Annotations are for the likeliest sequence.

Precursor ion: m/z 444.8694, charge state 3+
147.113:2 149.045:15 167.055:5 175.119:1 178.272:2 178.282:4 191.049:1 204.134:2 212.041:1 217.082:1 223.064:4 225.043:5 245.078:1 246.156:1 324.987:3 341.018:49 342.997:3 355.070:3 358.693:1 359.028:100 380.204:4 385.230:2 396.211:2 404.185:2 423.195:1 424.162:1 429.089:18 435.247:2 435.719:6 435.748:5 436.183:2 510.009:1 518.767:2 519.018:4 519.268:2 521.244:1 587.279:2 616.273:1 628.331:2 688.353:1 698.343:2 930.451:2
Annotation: y1 = 147.11 | y5 = 587.28 | y8 = 930.45 | y11++ = 616.27 | y9-H2O++ = 521.24
Call: TGDETELHSSEK [high]
Formula: C53H85N15O25; Precursor error: +1.7 ppm; Bond coverage: 4 of 11; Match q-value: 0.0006; Protein: Biorientation of chromosomes in cell division protein 1-like 1 (BOD1L1, Q8NFC6); Precursor neutral mass: 1331.586 Da; Residues whose order the peaks leave open: G2-E4, T5-L7, H8-E11

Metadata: Species listed for the study: Homo sapiens and Mus musculus. Sample conditions: genotype: JMJD5 wild type. Proteins were cut into peptides with trypsin. The peptide ions were fragmented by HCD; the mass spectrometer was Orbitrap Fusion Lumos.